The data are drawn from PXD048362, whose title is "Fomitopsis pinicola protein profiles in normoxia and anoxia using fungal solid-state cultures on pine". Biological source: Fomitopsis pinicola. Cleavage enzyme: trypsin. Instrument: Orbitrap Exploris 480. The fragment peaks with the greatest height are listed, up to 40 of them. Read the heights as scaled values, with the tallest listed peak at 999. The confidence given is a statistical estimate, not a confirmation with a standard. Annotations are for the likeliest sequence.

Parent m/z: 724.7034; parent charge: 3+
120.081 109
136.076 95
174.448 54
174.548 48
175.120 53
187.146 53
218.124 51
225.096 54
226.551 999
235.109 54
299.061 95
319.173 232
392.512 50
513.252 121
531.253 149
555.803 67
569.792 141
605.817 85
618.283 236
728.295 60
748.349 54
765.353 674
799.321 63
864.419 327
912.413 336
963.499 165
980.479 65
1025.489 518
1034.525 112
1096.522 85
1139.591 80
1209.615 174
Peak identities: y1 (175.12), y3 (319.17), y5 (531.25), y6 (618.28), y7 (765.35), y8 (864.42), y9 (963.50), y10 (1034.53), b7 (728.30), b8 (799.32), b9 (912.41), b10 (1025.49), b10++ (513.25), b11++ (569.79), b12 (1209.62), int(FS) (235.11), immonium F (120.08)
Best hit: ASTTDHDALILAVVFSPDGSR
Conf.: firm
Alternatives: none
Chemical formula: C94H150N26O33
Theoretical neutral mass: 2171.0859 Da
Explained intensity: 65%
Bonds covered: 12 of 20
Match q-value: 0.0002
Precursor neutral mass: 2171.088 Da